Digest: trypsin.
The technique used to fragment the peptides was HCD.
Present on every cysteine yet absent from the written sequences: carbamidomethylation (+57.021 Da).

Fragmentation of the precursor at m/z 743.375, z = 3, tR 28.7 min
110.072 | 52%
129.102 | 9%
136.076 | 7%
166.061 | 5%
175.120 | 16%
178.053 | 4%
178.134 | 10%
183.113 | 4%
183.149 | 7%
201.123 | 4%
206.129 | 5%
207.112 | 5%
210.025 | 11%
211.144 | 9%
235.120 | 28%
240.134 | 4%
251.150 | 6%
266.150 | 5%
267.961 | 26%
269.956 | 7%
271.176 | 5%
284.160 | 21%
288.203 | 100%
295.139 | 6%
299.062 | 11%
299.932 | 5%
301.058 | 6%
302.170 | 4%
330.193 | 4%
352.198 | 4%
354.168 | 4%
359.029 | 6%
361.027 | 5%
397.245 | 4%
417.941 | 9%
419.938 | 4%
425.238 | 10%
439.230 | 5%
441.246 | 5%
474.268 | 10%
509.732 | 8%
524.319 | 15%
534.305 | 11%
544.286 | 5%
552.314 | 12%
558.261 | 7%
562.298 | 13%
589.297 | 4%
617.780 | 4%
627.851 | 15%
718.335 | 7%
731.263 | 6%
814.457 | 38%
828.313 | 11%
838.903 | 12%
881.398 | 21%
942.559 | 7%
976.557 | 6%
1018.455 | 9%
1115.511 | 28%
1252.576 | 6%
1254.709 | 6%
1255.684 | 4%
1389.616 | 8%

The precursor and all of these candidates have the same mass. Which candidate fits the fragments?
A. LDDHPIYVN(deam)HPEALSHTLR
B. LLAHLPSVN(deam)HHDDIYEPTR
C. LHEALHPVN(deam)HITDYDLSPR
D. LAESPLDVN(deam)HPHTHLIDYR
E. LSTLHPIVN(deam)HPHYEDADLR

E - LSTLHPIVN(deam)HPHYEDADLR. b and y ions matched: 2 for A, 1 for B, 2 for C, 1 for D and 16 for E.

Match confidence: near certain
Explained peaks:
y1	175.120
y2	288.203
y4	474.268
y5	589.297
y6	718.335
y7	881.398
y8	1018.455
y8(2+)	509.732
y9	1115.511
y9(2+)	558.261
y10	1252.576
y14(2+)	838.903
b2	201.123
b3	302.170
b5	552.314
b9	976.557
y2-NH3	271.176
y10-H2O(2+)	617.780
b2-H2O	183.113
b3-H2O	284.160
b4-H2O	397.245
b5-H2O	534.305
a5	524.319
internal PI-CO	183.149
internal PI	211.144
internal HP	235.120
internal LH	251.150
internal TLH	352.198
internal PIVN(deam)	425.238
internal STLH	439.230
internal PIVN(deam)H	562.298
imm(H)	110.072
imm(Y)	136.076